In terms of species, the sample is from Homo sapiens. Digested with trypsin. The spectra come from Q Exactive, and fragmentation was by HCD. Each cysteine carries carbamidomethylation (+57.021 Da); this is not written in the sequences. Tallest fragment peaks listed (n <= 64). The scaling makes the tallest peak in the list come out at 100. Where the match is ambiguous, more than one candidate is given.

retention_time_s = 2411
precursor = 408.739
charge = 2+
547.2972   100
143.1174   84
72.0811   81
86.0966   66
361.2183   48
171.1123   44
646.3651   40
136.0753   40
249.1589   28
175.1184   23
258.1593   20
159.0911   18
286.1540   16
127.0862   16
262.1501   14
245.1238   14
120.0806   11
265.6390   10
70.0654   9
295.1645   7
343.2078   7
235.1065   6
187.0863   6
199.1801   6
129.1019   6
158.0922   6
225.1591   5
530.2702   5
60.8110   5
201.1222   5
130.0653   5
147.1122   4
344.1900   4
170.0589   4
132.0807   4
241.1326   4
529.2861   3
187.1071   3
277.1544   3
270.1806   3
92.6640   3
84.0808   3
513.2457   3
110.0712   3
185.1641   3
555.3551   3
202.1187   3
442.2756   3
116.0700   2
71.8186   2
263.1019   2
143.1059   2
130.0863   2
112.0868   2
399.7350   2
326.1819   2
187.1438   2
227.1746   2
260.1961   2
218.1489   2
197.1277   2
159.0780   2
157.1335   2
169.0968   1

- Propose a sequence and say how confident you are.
  GLVWVSR
Posterior probability: 99%
Could also be: -

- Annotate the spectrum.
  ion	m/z
y4	547.2972
a2	143.1174
imm. V	72.0811
imm. L/I	86.0966
y3	361.2183
b2	171.1123
y5	646.3651
y1	175.1184
int. VW-CO	258.1593
imm. W	159.0911
int. VW	286.1540
y2	262.1501
y2-NH3	245.1238
y4-NH3++	265.6390
y3-H2O	343.2078
y1-NH3	158.0922
y4-NH3	530.2702
y3-NH3	344.1900
y4-H2O	529.2861
int. VS	187.1071
b3	270.1806
imm. R-NH3	112.0868
parent-H2O++	399.7350
int. VS-H2O	169.0968